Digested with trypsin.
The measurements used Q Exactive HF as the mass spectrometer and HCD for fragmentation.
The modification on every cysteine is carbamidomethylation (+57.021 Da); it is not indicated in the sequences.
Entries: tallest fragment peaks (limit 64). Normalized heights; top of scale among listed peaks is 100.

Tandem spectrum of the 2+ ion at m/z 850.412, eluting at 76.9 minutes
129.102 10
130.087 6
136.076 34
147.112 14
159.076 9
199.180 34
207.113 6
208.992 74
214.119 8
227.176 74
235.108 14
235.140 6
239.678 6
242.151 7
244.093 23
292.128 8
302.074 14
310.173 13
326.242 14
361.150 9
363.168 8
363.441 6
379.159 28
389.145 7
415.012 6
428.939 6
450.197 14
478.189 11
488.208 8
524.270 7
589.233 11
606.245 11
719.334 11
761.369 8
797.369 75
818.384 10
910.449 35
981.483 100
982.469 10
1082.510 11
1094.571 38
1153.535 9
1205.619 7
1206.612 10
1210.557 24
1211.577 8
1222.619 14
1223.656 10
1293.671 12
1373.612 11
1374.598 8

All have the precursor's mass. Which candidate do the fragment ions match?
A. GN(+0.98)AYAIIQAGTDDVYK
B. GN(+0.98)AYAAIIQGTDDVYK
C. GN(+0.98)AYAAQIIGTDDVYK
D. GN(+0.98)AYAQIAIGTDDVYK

D

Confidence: confident
Matched peaks:
981.483 y9
797.369 y7
1094.571 y10
910.449 y8
136.076 imm Y
244.093 b3
147.112 y1
1222.619 y11
450.197 a5
235.108 AY internal
310.173 y2
1293.671 y12
719.334 b7
589.233 b6-NH3
478.189 b5
1373.612 b14-NH3
606.245 b6
129.102 y1-H2O
1206.612 y11-NH3+i
159.076 GT internal
363.168 YAQ internal
524.270 y4
1205.619 y11-NH3
242.151 QI internal
389.145 b4-H2O
207.113 AY-CO internal
130.087 y1-NH3